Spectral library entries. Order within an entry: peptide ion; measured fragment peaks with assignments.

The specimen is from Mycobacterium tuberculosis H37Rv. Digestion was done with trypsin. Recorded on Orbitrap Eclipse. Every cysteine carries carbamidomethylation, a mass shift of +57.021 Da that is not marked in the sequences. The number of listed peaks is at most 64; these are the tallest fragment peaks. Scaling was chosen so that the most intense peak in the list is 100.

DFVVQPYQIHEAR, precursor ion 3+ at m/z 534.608
110.071,3 [imm(H)]
112.611,2
117.102,5
120.081,13 [imm(F)]
129.102,3
130.065,3
136.076,10 [imm(Y)]
171.149,12 [internal VV-CO]
175.086,7
175.119,9 [y1]
181.097,5
181.656,3
187.144,2
194.082,3
199.143,5 [internal VV]
208.108,3
211.108,7
217.099,2
226.119,5 [internal QP]
228.134,9 [internal VQ]
233.129,10 [internal PY-CO]
235.081,3
235.108,100 [a2]
235.136,3
246.156,20 [y2]
251.152,2 [internal IH]
261.124,6 [internal PY]
263.103,46 [b2]
267.110,3 [internal HE]
292.129,5 [internal YQ]
310.177,3
316.167,2
317.151,3
327.203,2 [internal VVQ]
330.193,2
362.173,14 [b3]
368.197,4 [y6-H2O(2+)]
368.692,4 [y6-NH3(2+)]
375.199,11 [y3]
375.526,2
389.183,13 [internal QPY]
458.738,6 [y7(2+)]
495.236,3 [y4-NH3]
500.218,2
507.263,38 [y8(2+)]
512.260,25 [y4]
562.287,26 [y9-H2O(2+)]
562.784,34 [y9-NH3(2+)]
581.333,2
603.308,3
625.343,17 [y5]
642.365,3
654.868,2
713.370,2
735.390,3 [y6-H2O]
736.378,5 [y6-NH3]
753.401,22 [y6]
879.411,3
916.466,16 [y7]
995.515,2 [y8-H2O]
996.495,2 [y8-NH3]
1013.517,67 [y8]
1124.530,3
1141.577,3 [y9]
Match confidence: very high, 99%

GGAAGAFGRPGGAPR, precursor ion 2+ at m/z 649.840
112.087,8 [imm(R-NH3)]
115.302,8
124.412,7
127.038,7
127.965,7
129.102,9
136.075,11
141.066,14
155.081,10 [internal PG]
158.092,14 [a3]
162.455,11
162.469,11
165.255,8
166.934,8
175.118,36 [y1]
181.654,20
181.670,12
186.087,29 [b3]
187.144,35
215.139,18
229.129,14 [a4]
255.145,28 [y2-NH3]
257.123,13 [b4]
272.172,11 [y2]
314.146,21 [b5]
321.769,9
330.191,75
342.177,21
357.187,14 [a6]
367.166,16 [b6-H2O]
385.184,26 [b6]
458.257,11
465.239,20
554.304,100 [y6]
592.819,13 [y13(2+)]
607.320,73
617.307,16
631.321,21
632.313,63
633.307,14
640.833,32 [prec-H2O(2+)]
641.326,36 [prec-NH3(2+)]
745.374,40 [b9]
750.400,57 [y8-NH3]
798.901,10
851.373,13
897.469,70 [y9-NH3]
968.502,19 [y10-NH3]
999.504,20
1014.433,16
1025.530,47 [y11-NH3]
1027.503,41 [b13]
1085.473,49
1096.549,15 [y12-NH3]
1142.572,38
Match confidence: very high, 99%

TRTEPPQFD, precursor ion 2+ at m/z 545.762
120.072,1
120.081,18 [imm(F)]
175.119,7
181.655,1
195.078,1
199.181,68
212.140,2
215.139,4
226.119,2
227.176,16
241.082,2
241.128,1 [b2-NH3]
243.134,4
248.161,1
270.152,1
271.177,1
281.114,11 [y2]
284.147,1 [b5-H2O(2+)]
288.204,28
293.154,6 [b5(2+)]
298.213,1
323.172,2 [internal PPQ]
330.192,9
341.681,7 [b6(2+)]
350.193,3
355.127,2
356.217,1
363.189,1
403.233,2
405.709,3 [b7(2+)]
460.254,2 [a4]
470.237,2 [b4-H2O]
479.244,4 [b8(2+)]
488.248,16 [b4]
490.264,3
506.225,2 [y4]
527.267,1
528.251,1
579.264,2
585.300,12 [b5]
587.283,2
603.279,4 [y5]
604.304,9
605.310,11
694.291,4
716.339,3
733.349,11
734.352,22
782.416,9 [a7]
793.362,4
810.412,28 [b7]
827.371,1
844.380,3
845.381,12
862.391,33
863.394,100
864.199,1
864.592,1
890.406,1
975.470,2
976.477,13
Match confidence: very high, 99%

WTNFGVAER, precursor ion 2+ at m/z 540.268
120.081,51 [imm(F)]
130.065,25
132.081,9
133.065,10
136.076,41
143.118,95
157.133,11
159.077,12
159.092,76 [imm(W)]
159.113,16
170.060,12
171.113,23
173.129,15
175.119,42 [y1]
181.666,8
215.117,9
232.141,18
233.132,18
235.108,26
235.145,32
242.129,13
260.141,12 [a2]
263.103,23
271.109,14
288.135,11 [b2]
303.179,40
330.114,8
358.088,12
375.200,36 [y3]
382.193,11
385.154,9 [b3-NH3]
402.247,75
410.140,20
414.726,10
423.728,18
451.267,13
455.728,28
474.265,14 [y4]
501.235,11
501.317,60
511.325,58
517.274,31
531.291,73 [y5]
584.352,25
622.353,10
630.353,13
648.352,45
659.351,10
678.360,44 [y6]
699.379,50
701.400,17
710.421,17
723.348,9
746.391,14
763.382,85
775.377,13 [y7-NH3]
792.403,100 [y7]
816.422,57
846.448,93
892.447,13
893.450,69 [y8]
900.413,8
904.436,13
910.454,93
Match confidence: very high, 99%

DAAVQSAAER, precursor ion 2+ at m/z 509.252
129.102,2
136.075,3
143.118,9 [internal AV-CO]
159.076,36 [a2]
171.113,4 [internal AV]
171.149,10
175.119,15 [y1]
181.657,4
185.093,3
185.165,22
187.071,42 [b2]
189.087,3
199.144,6
213.087,9
213.160,10
228.135,5 [internal VQ]
230.113,3 [a3]
243.108,2
258.109,63 [b3]
272.173,2
287.134,3 [y2-NH3]
303.175,3
304.162,4 [y2]
314.207,2
319.172,2
322.161,7 [y6-H2O(2+)]
329.184,5 [a4]
357.178,9 [b4]
364.191,2
375.199,8 [y3]
380.702,3 [y7(2+)]
385.832,2
442.734,3 [y9-H2O(2+)]
446.237,12 [y4]
451.247,4
452.741,4
460.261,3
492.265,3
500.774,4
531.299,3
533.269,63 [y5]
575.328,3
618.333,13
643.314,12
644.302,17 [y6-NH3]
649.295,5
661.327,100 [y6]
703.369,3
705.364,19
720.328,13
725.361,4
760.395,45 [y7]
763.406,15
770.397,3
774.408,3
789.390,7
806.411,43
814.407,2 [y8-NH3]
816.405,7
819.395,21
831.432,22 [y8]
884.444,2
887.453,2
919.502,5
Match confidence: very high, 99%

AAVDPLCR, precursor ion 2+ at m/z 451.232
110.071,8
115.086,13 [a2]
120.081,38
127.086,15
129.102,17
136.076,17
141.102,8
143.082,9 [b2]
143.118,18
147.113,12
157.133,66
158.092,9 [y1-NH3]
159.076,8
169.097,11
171.113,17
175.119,48 [y1]
181.653,8
183.077,10
185.129,17
185.165,11
187.108,11
187.144,10
191.118,36
199.180,9
200.139,8
215.103,9
218.150,19
219.113,14
228.135,9
229.130,13
233.165,12
244.166,22
273.148,14 [y4(2+)]
274.188,12
286.141,14
315.195,20
330.192,15
333.181,17
335.148,8 [y2]
346.187,14
347.203,9
385.222,14
401.169,8
407.231,10
432.249,12
440.229,9
457.254,59
460.287,15
461.292,17
531.327,19
532.332,27
545.289,100 [y4]
547.276,17
571.296,50
628.379,16
629.382,48
646.341,9
660.316,21 [y5]
675.322,10
684.381,42
688.354,19
717.380,48
787.448,24
801.433,13
Match confidence: very high, 99%